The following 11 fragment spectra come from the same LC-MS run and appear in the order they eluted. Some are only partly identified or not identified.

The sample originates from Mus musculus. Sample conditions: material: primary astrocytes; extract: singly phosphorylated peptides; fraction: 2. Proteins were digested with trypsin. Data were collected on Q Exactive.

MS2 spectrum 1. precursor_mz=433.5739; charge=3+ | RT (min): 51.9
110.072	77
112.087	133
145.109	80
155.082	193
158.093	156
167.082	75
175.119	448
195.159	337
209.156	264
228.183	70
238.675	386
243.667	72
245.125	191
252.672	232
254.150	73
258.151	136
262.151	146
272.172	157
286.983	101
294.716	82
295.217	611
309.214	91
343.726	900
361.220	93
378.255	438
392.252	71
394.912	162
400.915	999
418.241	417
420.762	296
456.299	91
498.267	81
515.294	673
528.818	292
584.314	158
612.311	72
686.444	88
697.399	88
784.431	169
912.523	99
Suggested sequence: [iTRAQ4plex]-K[iTRAQ4plex]SLS[Phospho]PGVSR
How sure: confident, 99%
Ions assigned: precursor-H3PO4+++ at 400.915 | b4-H3PO4++ at 343.726 | y5 at 515.294 | y1 at 175.119 | y4 at 418.241 | b6-H3PO4++ at 420.762 | b1++ at 209.156 | b2++ at 252.672 | internal PG at 155.082 | y2-NH3 at 245.125 | y6-H3PO4 at 584.314 | y1-NH3 at 158.093 | y2 at 262.151 | y5++ at 258.151 | imm. R-NH3 at 112.087 | y3 at 361.220 | b3++ at 309.214 | b4-H3PO4 at 686.444 | y7-H3PO4 at 697.399 | y5-NH3 at 498.267 | tag ion at 145.109 | internal PGV at 254.150 | b2-H2O++ at 243.667 | b5-H3PO4++ at 392.252

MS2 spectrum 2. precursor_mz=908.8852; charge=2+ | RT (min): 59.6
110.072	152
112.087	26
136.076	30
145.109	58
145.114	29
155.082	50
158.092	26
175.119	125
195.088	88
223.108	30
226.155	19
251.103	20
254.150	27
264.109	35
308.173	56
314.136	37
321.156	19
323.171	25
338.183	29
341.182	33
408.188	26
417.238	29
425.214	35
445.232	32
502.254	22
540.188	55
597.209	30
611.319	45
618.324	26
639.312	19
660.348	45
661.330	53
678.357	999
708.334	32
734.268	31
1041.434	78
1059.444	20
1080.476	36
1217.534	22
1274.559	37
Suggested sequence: [iTRAQ4plex]-YHGHS[Phospho]MSDPGVSYR
How sure: likely, 65%
Not ruled out: [iTRAQ4plex]-YHGHSMS[Phospho]DPGVSYR, unlikely, 30%
The fragments leave the site open.
Ions assigned for the leading candidate: y6 at 678.357 | imm. H at 110.072 | y1 at 175.119 | internal HG at 195.088 | b8-H3PO4 at 1041.434 | tag ion at 145.109 | b1 at 308.173 | y6-NH3 at 661.330 | internal PG at 155.082 | a4 at 611.319 | y6-H2O at 660.348 | y12-H3PO4 at 1274.559 | y10-H3PO4 at 1080.476 | y3 at 425.214 | internal PGVS at 341.182 | b5-H3PO4 at 708.334 | b2 at 445.232 | internal SY-CO at 223.108 | imm. Y at 136.076 | y2 at 338.183 | a2 at 417.238 | internal PGV at 254.150 | imm. R-NH3 at 112.087 | y1-NH3 at 158.092 | y3-NH3 at 408.188 | y11-H3PO4 at 1217.534 | b3 at 502.254 | internal SY at 251.103 | y2-NH3 at 321.156 | b4 at 639.312

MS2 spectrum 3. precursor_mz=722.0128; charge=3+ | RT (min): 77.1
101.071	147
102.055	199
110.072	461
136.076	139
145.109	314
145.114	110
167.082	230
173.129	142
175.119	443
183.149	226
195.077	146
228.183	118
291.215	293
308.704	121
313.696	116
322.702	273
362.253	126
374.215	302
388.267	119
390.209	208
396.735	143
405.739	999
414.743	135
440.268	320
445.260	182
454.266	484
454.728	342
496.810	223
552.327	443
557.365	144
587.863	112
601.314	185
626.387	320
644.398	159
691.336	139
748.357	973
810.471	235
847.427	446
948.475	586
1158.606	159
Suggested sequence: [iTRAQ4plex]-K[iTRAQ4plex]ASS[Phospho]PS[Phospho]PLTVGTAESQR
How sure: likely, 65%
Not ruled out: [iTRAQ4plex]-K[iTRAQ4plex]AS[Phospho]SPS[Phospho]PLTVGTAESQR, unlikely, 30%
The fragments leave the site open.
Ions assigned for the leading candidate: y7 at 748.357 | y9 at 948.475 | y8 at 847.427 | y1 at 175.119 | b6-H3PO4++ at 454.728 | tag ion at 145.109 | b4-H3PO4++ at 322.702 | y3 at 390.209 | imm. E at 102.055 | y11 at 1158.606 | b4-H3PO4 at 644.398 | imm. Q at 101.071 | b3-H2O at 557.365 | y6 at 691.336

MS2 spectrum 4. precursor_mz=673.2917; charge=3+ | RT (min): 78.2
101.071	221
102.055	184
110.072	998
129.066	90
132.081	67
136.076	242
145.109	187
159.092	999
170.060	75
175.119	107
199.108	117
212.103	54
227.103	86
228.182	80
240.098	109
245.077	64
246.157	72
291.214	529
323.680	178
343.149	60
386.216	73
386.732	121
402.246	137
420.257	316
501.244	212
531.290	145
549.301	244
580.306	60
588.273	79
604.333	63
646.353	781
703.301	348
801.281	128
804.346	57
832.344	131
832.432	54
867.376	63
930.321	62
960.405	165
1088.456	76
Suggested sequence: [iTRAQ4plex]-TAS[Phospho]DSDEQQWPEEK[iTRAQ4plex]
How sure: probable, 90%
Not ruled out: [iTRAQ4plex]-TASDS[Phospho]DEQQWPEEK[iTRAQ4plex], unlikely, 5%
The fragments leave the site open.
Ions assigned for the leading candidate: imm. W at 159.092 | y4 at 646.353 | y1 at 291.214 | b6-H3PO4 at 703.301 | y2 at 420.257 | y3 at 549.301 | imm. Q at 101.071 | b4-H3PO4 at 501.244 | tag ion at 145.109 | imm. E at 102.055 | y4++ at 323.680 | b8-H3PO4 at 960.405 | y3-H2O at 531.290 | y2-H2O at 402.246 | b7-H3PO4 at 832.344 | b6 at 801.281 | internal PE-CO at 199.108 | internal PE at 227.103 | b5-H3PO4 at 588.273 | b9-H3PO4 at 1088.456 | b3-H3PO4 at 386.216 | b1 at 246.157 | internal DE at 245.077 | b7 at 930.321 | y5 at 832.432

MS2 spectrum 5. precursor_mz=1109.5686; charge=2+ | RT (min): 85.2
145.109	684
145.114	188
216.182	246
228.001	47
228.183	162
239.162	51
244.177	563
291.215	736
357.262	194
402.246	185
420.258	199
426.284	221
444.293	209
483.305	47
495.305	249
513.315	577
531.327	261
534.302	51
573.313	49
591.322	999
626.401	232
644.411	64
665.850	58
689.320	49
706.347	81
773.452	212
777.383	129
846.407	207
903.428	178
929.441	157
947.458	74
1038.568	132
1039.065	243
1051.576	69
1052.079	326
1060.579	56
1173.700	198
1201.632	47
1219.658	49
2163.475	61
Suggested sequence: [iTRAQ4plex]-VISSIEQK[iTRAQ4plex]TS[Phospho]ADGNEK[iTRAQ4plex]
How sure: probable, 95%
Ions assigned: y4 at 591.322 | y1 at 291.215 | tag ion at 145.109 | b4-H2O at 513.315 | b1 at 244.177 | b4 at 531.327 | a1 at 216.182 | b5-H2O at 626.401 | b3-H2O at 426.284 | b6 at 773.452 | b3 at 444.293 | y7-H3PO4 at 846.407 | y2 at 420.258 | b8 at 1173.700 | b2 at 357.262 | y2-H2O at 402.246 | y6 at 777.383 | y5 at 706.347 | y8-H3PO4 at 947.458 | b5 at 644.411 | precursor-H3PO4++ at 1060.579 | y3 at 534.302 | y4-H2O at 573.313 | y5-NH3 at 689.320 | y9-H3PO4 at 1219.658

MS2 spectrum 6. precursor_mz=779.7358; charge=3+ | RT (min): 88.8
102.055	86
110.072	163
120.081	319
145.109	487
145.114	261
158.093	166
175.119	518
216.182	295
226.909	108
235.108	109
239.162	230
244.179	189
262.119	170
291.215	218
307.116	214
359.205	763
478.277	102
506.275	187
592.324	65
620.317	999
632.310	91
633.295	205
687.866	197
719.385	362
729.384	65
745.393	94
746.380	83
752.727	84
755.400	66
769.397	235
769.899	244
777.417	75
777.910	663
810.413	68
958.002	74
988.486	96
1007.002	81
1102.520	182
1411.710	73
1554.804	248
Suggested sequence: [iTRAQ4plex]-TLDGTPAPNIDK[iTRAQ4plex]T[Phospho]ELVER
How sure: possible, 40%
Not ruled out: [iTRAQ4plex]-TLDGT[Phospho]PAPNIDK[iTRAQ4plex]TELVER, unlikely, 5%
The fragments leave the site open.
Ions assigned for the leading candidate: y1 at 175.119 | tag ion at 145.109 | y11++ isotope at 769.899 | y11++ at 769.397 | y1-NH3 at 158.093 | imm. E at 102.055 | b6 at 729.384

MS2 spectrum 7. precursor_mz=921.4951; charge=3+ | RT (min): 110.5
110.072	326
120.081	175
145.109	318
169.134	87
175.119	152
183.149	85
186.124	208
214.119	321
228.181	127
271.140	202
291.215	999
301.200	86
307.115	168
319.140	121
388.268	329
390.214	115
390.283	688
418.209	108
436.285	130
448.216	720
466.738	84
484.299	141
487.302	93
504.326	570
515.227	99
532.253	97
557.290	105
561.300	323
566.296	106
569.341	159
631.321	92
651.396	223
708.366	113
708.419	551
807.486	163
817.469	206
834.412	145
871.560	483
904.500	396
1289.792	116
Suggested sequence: [iTRAQ4plex]-TIAALRTHSSYC[Carbamidomethyl]SDPNLVLDLK[iTRAQ4plex]
How sure: unlikely, 15%
Not ruled out: [iTRAQ4plex]-ELPLRPSRAQAEADGRSTEPLAPR at M+1, unlikely, 10%
The evidence is split between these peptides.
Ions assigned for the leading candidate: y1 at 291.215 | b7 at 871.560 | imm. H at 110.072 | tag ion at 145.109 | y13++ at 834.412 | b7++ at 436.285

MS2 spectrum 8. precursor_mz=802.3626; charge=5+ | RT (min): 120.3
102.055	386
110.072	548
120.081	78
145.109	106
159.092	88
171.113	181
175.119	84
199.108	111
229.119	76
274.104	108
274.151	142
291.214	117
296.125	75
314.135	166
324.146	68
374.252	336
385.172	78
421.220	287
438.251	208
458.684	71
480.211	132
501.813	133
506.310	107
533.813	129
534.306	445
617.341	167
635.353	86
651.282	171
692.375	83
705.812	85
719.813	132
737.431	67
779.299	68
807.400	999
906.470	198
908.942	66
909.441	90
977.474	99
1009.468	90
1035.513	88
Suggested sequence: [iTRAQ4plex]-EFITGDVEPTDAESAWHS[Phospho]ENEEEDK[iTRAQ4plex]LAGDM[Oxidation]K[iTRAQ4plex]
How sure: possible, 60%
Not ruled out: [iTRAQ4plex]-EFITGDVEPTDAES[Phospho]AWHSENEEEDK[iTRAQ4plex]LAGDM[Oxidation]K[iTRAQ4plex], unlikely, 20%; [iTRAQ4plex]-EFITGDVEPT[Phospho]DAESAWHSENEEEDK[iTRAQ4plex]LAGDM[Oxidation]K[iTRAQ4plex], unlikely, 15%
The fragments leave the site open.
Ions assigned for the leading candidate: b6 at 807.400 | imm. H at 110.072 | b3 at 534.306 | imm. E at 102.055 | y2-CH4SO at 374.252 | b2 at 421.220 | y2 at 438.251 | b7 at 906.470 | internal PT-CO at 171.113 | b4-H2O at 617.341 | internal PTD at 314.135 | b1 at 274.151 | y7-CH4SO++ at 501.813 | y7++ at 533.813 | y1 at 291.214 | internal PT at 199.108 | internal TGD at 274.104 | a3 at 506.310 | tag ion at 145.109 | y15-H3PO4++ at 1009.468 | imm. W at 159.092 | b8 at 1035.513 | b4 at 635.353 | b5 at 692.375 | internal PTDA at 385.172 | imm. F at 120.081 | internal VE at 229.119 | internal PTD-H2O at 296.125 | internal WH at 324.146

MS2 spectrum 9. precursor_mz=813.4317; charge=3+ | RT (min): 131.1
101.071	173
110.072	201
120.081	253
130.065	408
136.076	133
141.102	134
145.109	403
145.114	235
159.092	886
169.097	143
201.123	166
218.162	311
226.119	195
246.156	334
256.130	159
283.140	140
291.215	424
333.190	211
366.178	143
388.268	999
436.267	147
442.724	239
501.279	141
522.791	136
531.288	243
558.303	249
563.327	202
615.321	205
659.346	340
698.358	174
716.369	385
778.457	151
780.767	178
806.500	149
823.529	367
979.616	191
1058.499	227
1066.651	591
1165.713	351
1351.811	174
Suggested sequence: [iTRAQ4plex]-TSPAGGTWSSVVSGVPRLS[Phospho]PK[iTRAQ4plex]
How sure: confident, 99%
Ions assigned: y2 at 388.268 | imm. W at 159.092 | y9-H3PO4 at 1066.651 | y1 at 291.215 | tag ion at 145.109 | b7 at 716.369 | y6-H3PO4 at 823.529 | y10-H3PO4 at 1165.713 | b1 at 246.156 | a1 at 218.162 | b5 at 558.303 | b10-H2O at 1058.499 | b2 at 333.190 | b6 at 615.321 | internal PAG at 226.119 | y8-H3PO4 at 979.616 | precursor-H3PO4+++ at 780.767 | b7-H2O at 698.358 | y12-H3PO4 at 1351.811 | internal SPA at 256.130 | internal PA at 169.097 | b4 at 501.279 | internal PAGG at 283.140 | internal PA-CO at 141.102

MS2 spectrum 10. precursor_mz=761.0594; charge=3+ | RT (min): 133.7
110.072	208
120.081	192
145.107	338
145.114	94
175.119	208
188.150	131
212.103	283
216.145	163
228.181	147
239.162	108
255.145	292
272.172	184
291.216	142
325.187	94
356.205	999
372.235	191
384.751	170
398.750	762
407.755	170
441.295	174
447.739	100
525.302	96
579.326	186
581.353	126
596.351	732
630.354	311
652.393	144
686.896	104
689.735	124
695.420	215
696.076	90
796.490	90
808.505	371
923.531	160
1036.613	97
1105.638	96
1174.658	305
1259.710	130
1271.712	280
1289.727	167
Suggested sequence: [iTRAQ4plex]-AAS[Phospho]PAK[iTRAQ4plex]PSS[Phospho]LDLVPNLPR
How sure: probable, 85%
Not ruled out: [iTRAQ4plex]-AAS[Phospho]PAK[iTRAQ4plex]PS[Phospho]SLDLVPNLPR, unlikely, 15%
The fragments leave the site open.
Ions assigned for the leading candidate: b3-H3PO4 at 356.205 | b6-H3PO4++ at 398.750 | y5 at 596.351 | y7 at 808.505 | y2-NH3 at 255.145 | internal PN at 212.103 | y6 at 695.420 | y1 at 175.119 | y5-NH3 at 579.326 | y2 at 272.172 | internal PAK[iTRAQ4plex] at 441.295 | y12-H3PO4 at 1289.727 | b1 at 216.145 | y8 at 923.531 | a1 at 188.150 | b6++ at 447.739 | y9 at 1036.613 | y10-H3PO4 at 1105.638 | internal PNL at 325.187 | b6-H3PO4 at 796.490

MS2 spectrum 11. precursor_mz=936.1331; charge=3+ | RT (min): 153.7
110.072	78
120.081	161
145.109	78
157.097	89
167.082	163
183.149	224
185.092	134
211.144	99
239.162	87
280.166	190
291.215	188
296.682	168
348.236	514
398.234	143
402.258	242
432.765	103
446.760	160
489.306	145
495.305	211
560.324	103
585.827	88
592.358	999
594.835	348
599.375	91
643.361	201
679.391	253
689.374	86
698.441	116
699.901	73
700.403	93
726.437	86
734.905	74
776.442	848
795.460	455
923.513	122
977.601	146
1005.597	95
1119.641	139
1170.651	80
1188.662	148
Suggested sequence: [iTRAQ4plex]-TRPGAVS[Phospho]PLNS[Phospho]PLSTTFPSPFGK[iTRAQ4plex]
How sure: possible, 50%
Not ruled out: [iTRAQ4plex]-TRPGAVS[Phospho]PLNSPLS[Phospho]TTFPSPFGK[iTRAQ4plex], unlikely, 25%; [iTRAQ4plex]-TRPGAVS[Phospho]PLNSPLSTT[Phospho]FPSPFGK[iTRAQ4plex], unlikely, 10%; [iTRAQ4plex]-TRPGAVS[Phospho]PLNSPLST[Phospho]TFPSPFGK[iTRAQ4plex], unlikely, 10%
The fragments leave the site open.
Ions assigned for the leading candidate: y4 at 592.358 | y6 at 776.442 | y2 at 348.236 | b7-H3PO4 at 795.460 | y5 at 679.391 | b2 at 402.258 | internal PL-CO at 183.149 | y3 at 495.305 | y1 at 291.215 | y4++ at 296.682 | internal PS-H2O at 167.082 | imm. F at 120.081 | b8-H3PO4++ at 446.760 | b7-H3PO4++ at 398.234 | b10-H3PO4 at 1119.641 | internal PS at 185.092 | y7 at 923.513 | a6 at 698.441 | b10-H3PO4++ at 560.324 | internal PL at 211.144 | b9-H3PO4 at 1005.597 | internal PS-CO at 157.097 | b6 at 726.437 | tag ion at 145.109